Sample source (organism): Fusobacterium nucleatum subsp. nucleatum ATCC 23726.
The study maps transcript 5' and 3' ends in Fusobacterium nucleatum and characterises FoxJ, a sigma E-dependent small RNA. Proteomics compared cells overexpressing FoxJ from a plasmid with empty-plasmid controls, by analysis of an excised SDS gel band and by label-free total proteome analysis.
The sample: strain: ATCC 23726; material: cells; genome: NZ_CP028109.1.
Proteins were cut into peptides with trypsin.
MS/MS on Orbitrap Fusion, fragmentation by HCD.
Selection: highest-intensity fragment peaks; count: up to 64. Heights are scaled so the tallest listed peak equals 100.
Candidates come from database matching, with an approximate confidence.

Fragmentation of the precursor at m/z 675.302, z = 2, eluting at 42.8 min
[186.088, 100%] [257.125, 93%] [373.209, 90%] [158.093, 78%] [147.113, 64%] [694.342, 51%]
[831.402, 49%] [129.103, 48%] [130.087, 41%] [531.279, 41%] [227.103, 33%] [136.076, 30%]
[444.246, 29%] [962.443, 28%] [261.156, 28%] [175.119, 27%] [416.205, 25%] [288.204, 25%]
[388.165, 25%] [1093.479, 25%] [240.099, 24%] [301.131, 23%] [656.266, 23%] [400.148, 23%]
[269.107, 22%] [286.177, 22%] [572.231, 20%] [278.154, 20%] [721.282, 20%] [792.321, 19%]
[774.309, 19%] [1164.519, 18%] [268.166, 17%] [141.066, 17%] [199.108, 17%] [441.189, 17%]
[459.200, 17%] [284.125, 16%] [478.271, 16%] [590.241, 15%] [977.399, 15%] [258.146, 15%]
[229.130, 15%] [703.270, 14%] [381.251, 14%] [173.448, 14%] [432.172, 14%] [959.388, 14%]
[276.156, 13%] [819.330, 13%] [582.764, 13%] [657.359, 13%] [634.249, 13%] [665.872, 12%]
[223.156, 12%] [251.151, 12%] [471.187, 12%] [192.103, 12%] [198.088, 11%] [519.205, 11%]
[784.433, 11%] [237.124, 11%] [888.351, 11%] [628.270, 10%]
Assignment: NAAMMHYSAPEK (confidence 0.99)
Modified residues: none | Cleavages seen: 10 of 11 | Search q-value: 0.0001 | Taxon: Fusobacterium nucleatum
Labelled peaks:
| m/z | ion |
|---|---|
| 129.103 | y_1-H2O |
| 130.087 | y_1-NH3 |
| 136.076 | Imm-Y |
| 147.113 | y_1 |
| 158.093 | a_2 |
| 186.088 | b_2 |
| 199.108 | internal PE-CO |
| 227.103 | internal PE |
| 229.130 | a_3 |
| 240.099 | b_3-NH3 |
| 257.125 | b_3 |
| 258.146 | y_2-H2O |
| 269.107 | internal MH |
| 276.156 | y_2 |
| 301.131 | internal HY |
| 373.209 | y_3 |
| 388.165 | b_4 |
| 400.148 | internal MMH |
| 416.205 | y_7(2+) |
| 432.172 | internal MHY |
| 444.246 | y_4 |
| 459.200 | internal HYSA |
| 471.187 | internal AMMH |
| 519.205 | b_5 |
| 531.279 | y_5 |
| 582.764 | y_10(2+) |
| 628.270 | a_6 |
| 656.266 | b_6 |
| 694.342 | y_6 |
| 819.330 | b_7 |
| 831.402 | y_7 |
| 888.351 | b_8-H2O |
| 959.388 | b_9-H2O |
| 962.443 | y_8 |
| 977.399 | b_9 |
| 1093.479 | y_9 |
| 1164.519 | y_10 |